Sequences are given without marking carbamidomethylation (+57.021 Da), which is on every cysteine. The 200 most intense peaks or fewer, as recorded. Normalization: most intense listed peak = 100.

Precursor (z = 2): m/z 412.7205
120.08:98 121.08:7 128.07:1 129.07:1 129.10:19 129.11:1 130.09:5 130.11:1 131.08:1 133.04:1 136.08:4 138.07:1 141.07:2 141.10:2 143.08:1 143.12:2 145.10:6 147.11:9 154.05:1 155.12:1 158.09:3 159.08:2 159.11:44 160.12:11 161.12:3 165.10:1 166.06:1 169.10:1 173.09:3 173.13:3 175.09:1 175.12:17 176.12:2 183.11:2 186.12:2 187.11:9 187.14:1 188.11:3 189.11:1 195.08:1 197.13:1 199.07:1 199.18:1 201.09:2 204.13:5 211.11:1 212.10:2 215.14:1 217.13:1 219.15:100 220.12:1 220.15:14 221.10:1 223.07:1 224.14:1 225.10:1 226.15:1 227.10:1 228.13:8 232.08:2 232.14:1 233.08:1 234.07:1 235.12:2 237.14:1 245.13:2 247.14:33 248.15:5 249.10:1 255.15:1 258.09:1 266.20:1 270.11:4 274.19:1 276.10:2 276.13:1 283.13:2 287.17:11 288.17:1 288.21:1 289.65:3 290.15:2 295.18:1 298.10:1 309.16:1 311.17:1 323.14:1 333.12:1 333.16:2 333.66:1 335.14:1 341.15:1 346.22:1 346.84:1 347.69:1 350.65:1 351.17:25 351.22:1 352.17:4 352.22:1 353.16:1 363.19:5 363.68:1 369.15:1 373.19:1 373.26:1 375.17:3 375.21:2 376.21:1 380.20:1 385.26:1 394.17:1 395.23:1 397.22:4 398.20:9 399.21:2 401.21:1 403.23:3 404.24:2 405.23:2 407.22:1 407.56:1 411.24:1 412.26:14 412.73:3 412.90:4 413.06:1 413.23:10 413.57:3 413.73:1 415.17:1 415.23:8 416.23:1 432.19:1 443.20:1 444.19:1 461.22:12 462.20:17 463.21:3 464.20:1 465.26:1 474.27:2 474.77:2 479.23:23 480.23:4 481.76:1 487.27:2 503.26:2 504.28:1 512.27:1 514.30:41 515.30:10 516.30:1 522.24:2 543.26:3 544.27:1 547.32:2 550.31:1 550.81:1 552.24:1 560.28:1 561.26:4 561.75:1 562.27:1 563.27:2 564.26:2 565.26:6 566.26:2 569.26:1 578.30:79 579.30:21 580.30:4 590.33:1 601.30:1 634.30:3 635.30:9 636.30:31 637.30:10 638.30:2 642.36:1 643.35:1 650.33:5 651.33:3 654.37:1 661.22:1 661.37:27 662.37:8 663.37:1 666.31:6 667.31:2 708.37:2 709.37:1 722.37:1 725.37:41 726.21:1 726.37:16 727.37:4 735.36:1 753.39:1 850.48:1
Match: VFVQM(+15.99)GK - near certain
Mods: oxidation on M5; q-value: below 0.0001; Measured neutral mass: 823.426 Da; Order not fixed by the main ion series: none
Identified fragments:
  147.11 y1
  204.13 y2
  351.17 y3
  479.23 y4
  578.30 y5
  289.65 y5(2+)
  725.37 y6
  363.19 y6(2+)
  247.14 b2
  474.27 b4
  129.10 y1-H2O
  130.09 y1-NH3
  186.12 y2-H2O
  187.11 y2-NH3
  287.17 y3-CH4SO
  415.23 y4-CH4SO
  461.22 y4-H2O
  462.20 y4-NH3
  514.30 y5-CH4SO
  661.37 y6-CH4SO
  219.15 a2
  228.13 internal VQ
  276.10 internal QM(+15.99)
  375.17 internal VQM(+15.99)
  432.19 internal VQM(+15.99)G
  522.24 internal FVQM(+15.99)
  120.08 F immonium
  121.08 F immonium M+1
  130.11 y1-H2O M+1
  188.11 y2-NH3 M+1
  189.11 y2-NH3 M+2
  220.15 a2 M+1
  248.15 b2 M+1
  288.17 y3-CH4SO M+1
  352.17 y3 M+1
  363.68 y6(2+) M+1
  416.23 y4-CH4SO M+1
  463.21 y4-NH3 M+1
  480.23 y4 M+1
  515.30 y5-CH4SO M+1
  516.30 y5-CH4SO M+2
  579.30 y5 M+1
  662.37 y6-CH4SO M+1
  663.37 y6-CH4SO M+2
  726.37 y6 M+1
  727.37 y6 M+2

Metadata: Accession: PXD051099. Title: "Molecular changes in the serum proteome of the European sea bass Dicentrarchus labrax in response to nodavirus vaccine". Sample organism: Dicentrarchus labrax. Recorded for this sample: material: blood serum. Enzymatic digestion was performed using trypsin. Mass spectrometer used: Orbitrap Exploris 480.